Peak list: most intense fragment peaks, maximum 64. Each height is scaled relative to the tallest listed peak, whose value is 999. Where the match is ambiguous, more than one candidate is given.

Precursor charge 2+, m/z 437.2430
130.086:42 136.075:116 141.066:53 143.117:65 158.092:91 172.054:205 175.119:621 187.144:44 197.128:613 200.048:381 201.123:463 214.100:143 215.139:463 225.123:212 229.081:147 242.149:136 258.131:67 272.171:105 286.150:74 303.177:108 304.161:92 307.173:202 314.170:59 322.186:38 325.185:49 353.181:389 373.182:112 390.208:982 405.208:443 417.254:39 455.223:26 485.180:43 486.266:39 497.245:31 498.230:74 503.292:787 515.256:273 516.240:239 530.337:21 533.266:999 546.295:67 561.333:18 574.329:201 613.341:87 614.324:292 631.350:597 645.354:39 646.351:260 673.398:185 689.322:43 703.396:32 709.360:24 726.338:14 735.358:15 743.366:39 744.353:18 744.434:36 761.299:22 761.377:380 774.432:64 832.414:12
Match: ELQISQR, 0.99
Modifications: none; Molecular formula: C36H64N12O13; Monoisotopic mass: 872.4716 Da; Backbone bonds with an ion: 6 of 6; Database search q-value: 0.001; Order not shown by the fragments: none
Ion assignments: y(3) 390.208, y(4) 503.292, y(1) 175.119, y(5) 631.350, internal-IS 201.123, a(2) 215.139, b(3)-H2O 353.181, y(5)-NH3 614.324, b(2)-H2O 225.123, y(5)-H2O++ 307.173, internal-LQ 242.149, y(3)-NH3 373.182, y(2) 303.177, y(1)-NH3 158.092, y(5)-H2O 613.341, y(2)-NH3 286.150, y(4)-NH3 486.266, y(6) 744.434

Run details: The analysed material came from Mus musculus. Sample conditions: strain: AML12; material: hepatocyte cell line cells; genotype: doxycycline-inducible Uhrf2-BioID; treatment: doxycycline + MG-132; dose: doxycycline 10 ug/ml, MG-132 5 uM; medium: DMEM, 10% FBS, 1% penicillin/streptomycin, 50 uM biotin; extract: streptavidin pull-down of biotinylated proteins. Digested with trypsin. Spectra from Q Exactive HF.